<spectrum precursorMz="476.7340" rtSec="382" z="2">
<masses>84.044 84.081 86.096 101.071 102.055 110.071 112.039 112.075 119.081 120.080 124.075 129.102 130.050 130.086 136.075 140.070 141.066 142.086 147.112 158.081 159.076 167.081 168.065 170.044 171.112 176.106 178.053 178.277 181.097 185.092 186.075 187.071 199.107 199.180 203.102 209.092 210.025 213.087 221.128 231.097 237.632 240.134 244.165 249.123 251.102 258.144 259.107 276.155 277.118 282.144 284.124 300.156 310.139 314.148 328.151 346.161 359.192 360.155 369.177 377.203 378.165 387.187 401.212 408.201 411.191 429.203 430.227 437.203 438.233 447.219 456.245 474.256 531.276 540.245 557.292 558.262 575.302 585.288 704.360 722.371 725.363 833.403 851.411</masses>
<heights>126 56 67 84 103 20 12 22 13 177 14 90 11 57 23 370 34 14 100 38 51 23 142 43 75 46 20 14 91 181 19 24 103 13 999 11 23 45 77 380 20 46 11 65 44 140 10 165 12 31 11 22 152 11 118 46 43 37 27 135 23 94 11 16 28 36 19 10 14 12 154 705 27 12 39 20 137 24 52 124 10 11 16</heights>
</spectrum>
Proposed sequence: TEFTPTEK
Confidence in the match: very strong
Molecular formula: C42H65N9O16
Theoretical neutral mass: 951.4549 Da
Mass error: -1.6 ppm
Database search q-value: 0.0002
Taxon: Homo sapiens
Termini: one end was not made by the enzyme
Ion assignments:
* 147.112 = y1 +K
* 276.155 = y2 +E
* 377.203 = y3 +T
* 474.256 = y4 +P
* 237.632 = y4(2+)
* 575.302 = y5 +T
* 722.371 = y6 +F
* 851.411 = y7 +E
* 231.097 = b2 +TE
* 378.165 = b3 +F
* 129.102 = y1-H2O
* 130.086 = y1-NH3
* 258.144 = y2-H2O
* 359.192 = y3-H2O
* 456.245 = y4-H2O
* 557.292 = y5-H2O
* 704.360 = y6-H2O
* 833.403 = y7-H2O
* 213.087 = b2-H2O
* 360.155 = b3-H2O
* 203.102 = a2
* 171.112 = int. TP-CO
* 181.097 = int. TP-H2O
* 199.107 = int. TP
* 221.128 = int. FT-CO
* 249.123 = int. FT
* 259.107 = int. EF-H2O
* 277.118 = int. EF
* 282.144 = int. TPT-H2O
* 300.156 = int. TPT
* 310.139 = int. PTE-H2O
* 328.151 = int. PTE
* 84.044 = imm E-H2O
* 84.081 = imm K-NH3
* 102.055 = imm E
* 120.080 = imm F

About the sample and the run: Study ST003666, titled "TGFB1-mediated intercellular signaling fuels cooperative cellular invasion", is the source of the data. The sample was sourced from Homo sapiens. Experimental condition: material: conditioned medium; strain: follower subpopulation. For digestion, trypsin was used. Instrument used: Thermo Orbitrap Fusion Lumos Tribrid. Fragmentation used: HCD.